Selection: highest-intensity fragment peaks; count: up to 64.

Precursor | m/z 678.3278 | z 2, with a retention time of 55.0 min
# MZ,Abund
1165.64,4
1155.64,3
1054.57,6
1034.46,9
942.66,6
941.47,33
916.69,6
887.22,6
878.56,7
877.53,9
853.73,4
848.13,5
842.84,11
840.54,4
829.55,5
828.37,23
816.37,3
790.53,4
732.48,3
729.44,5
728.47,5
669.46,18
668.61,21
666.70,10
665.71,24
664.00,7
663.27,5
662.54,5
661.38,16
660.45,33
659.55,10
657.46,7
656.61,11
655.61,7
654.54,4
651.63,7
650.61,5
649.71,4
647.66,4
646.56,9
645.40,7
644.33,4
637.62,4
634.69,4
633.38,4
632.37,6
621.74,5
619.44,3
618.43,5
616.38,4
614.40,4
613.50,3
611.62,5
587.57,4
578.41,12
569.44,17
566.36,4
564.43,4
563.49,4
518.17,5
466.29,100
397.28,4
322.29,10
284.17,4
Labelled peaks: 941.47 (y7+), 828.37 (y6+), 569.44 (y9-H2O++), 578.41 (y9++), 322.29 (y2+), 1034.46 (b9+), 942.66 (y7+ M+1), 1054.57 (y8+), 663.27 (y5-H2O+), 829.55 (y6+ M+1), 397.28 (b4-H2O+), 284.17 (b3-H2O+), 566.36 (y4+), 790.53 (b7+), 1155.64 (y9+)
Likeliest peptide: LSTILM(+15.99)DEDFR
How sure: 99%
Precursor mass error: -2.1 ppm; Matched intensity: 24%; Bond coverage: 6 of 10; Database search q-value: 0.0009; From protein: PTS system, fructose-specific IIABC component (fruABC, Q185E0); Organism: Clostridioides difficile; Residues the ladder does not order: L1-S2, M6-D7, E8-D9, F10-R11

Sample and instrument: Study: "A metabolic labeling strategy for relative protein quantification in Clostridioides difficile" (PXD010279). Sample species: Clostridioides difficile 630. Cytosolic protein from sonicated cells, 14N sample mixed 1:1 with 15N heavy standard, SDS-PAGE with 10 gel slices, in-gel trypsin digestion, iRT peptides; nanoLC C18 80 min gradient, LTQ Orbitrap Velos Pro, top-20 DDA. Sample details: strain: 630Δerm; material: cells; extract: cytosolic protein fraction; medium: brain heart infusion (BHI) complex medium; time: late exponential phase; internal standard: 15N-labelled cells grown on 15N-CDCM. The peptides come from proteins digested with trypsin. Fragmentation by CID; spectra measured on LTQ Orbitrap Velos. Fragment m/z values are accurate only to about 0.5.